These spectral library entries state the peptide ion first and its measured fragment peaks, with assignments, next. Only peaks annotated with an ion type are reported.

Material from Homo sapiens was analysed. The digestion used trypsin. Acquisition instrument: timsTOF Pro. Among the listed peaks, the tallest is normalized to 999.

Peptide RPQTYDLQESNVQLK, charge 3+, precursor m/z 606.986
peak 229.119 32 "DL internal"
peak 380.143 42 "TYD internal"
peak 381.185 38 "b6 2+"
peak 382.224 51 "b3"
peak 388.258 90 "y3"
peak 429.215 34 "b7-NH3 2+"
peak 455.273 58 "a4"
peak 464.253 137 "y8-H2O 2+"
peak 483.267 148 "b4"
peak 487.323 85 "y4"
peak 601.366 117 "y5"
peak 646.332 184 "b5"
peak 688.399 314 "y6"
peak 744.329 59 "b6-NH3"
peak 761.356 999 "b6"
peak 799.433 95 "y7-H2O"
peak 817.442 357 "y7"
peak 874.441 369 "b7"
peak 927.490 31 "y8-H2O"
peak 928.474 287 "y8-NH3"
peak 945.500 265 "y8"
peak 1002.496 67 "b8"
Confidence in the match: 0.99